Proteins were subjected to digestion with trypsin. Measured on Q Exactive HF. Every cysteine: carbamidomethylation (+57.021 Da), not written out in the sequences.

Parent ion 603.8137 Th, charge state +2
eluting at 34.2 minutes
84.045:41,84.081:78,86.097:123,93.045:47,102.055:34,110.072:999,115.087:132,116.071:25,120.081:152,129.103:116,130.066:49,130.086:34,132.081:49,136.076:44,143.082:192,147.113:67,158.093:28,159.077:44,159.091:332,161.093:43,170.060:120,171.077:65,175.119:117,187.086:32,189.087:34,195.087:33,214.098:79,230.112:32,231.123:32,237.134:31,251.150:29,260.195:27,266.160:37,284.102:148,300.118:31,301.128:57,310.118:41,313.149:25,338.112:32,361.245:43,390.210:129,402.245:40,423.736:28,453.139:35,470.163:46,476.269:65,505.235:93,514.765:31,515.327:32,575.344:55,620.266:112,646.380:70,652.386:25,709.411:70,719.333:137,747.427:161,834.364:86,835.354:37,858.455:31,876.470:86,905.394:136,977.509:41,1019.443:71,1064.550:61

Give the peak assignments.
147.11 → y1 +K
260.20 → y2 +I
361.25 → y3 +T
476.27 → y4 +D
575.34 → y5 +V
646.38 → y6 +A
747.43 → y7 +T
876.47 → y8 +E
977.51 → y9 +T
1064.55 → y10 +S
143.08 → b2 +AA
230.11 → b3 +S
129.10 → y1-H2O
130.09 → y1-NH3
858.46 → y8-H2O
313.15 → b4-H2O
115.09 → a2
84.05 → Imm-E-H2O
84.08 → Imm-K-NH3
86.10 → Imm-L/I
102.06 → Imm-E

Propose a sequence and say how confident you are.
AASTETAVDTIK - firm
Apparently also in the isolation window: WNADVDDSQR, charge 2, m/z 603.26; its peaks: y1 175.12, b2 301.13, y3 390.21, y4 505.24, y5 620.27, y6 719.33, y7 834.36, y8 905.39, y9 1019.44